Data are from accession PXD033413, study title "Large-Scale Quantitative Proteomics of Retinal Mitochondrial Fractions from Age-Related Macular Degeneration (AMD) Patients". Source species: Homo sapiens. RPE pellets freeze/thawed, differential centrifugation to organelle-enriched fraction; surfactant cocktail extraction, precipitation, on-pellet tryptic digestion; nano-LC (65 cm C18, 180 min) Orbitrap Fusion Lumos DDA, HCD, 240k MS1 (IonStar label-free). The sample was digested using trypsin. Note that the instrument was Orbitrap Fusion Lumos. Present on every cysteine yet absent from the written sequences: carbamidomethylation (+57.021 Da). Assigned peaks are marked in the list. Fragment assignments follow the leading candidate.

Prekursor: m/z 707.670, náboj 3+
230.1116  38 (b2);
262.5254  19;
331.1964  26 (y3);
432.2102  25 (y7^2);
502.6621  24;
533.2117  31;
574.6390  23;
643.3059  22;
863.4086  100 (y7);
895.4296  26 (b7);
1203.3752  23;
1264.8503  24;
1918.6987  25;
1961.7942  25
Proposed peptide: TQLPYEYYSLPFCQPSK
Match probability: 90%
Modified residues: only the fixed ones; Cleavages seen: 4 of 16; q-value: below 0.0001; Protein: Transmembrane 9 superfamily member 4 (TM9SF4, Q92544); Location: 52-68; Taxon: Homo sapiens; Residues whose order the peaks leave open: T1-Q2, L3-Y7, Y8-L10, P11-Q14, P15-K17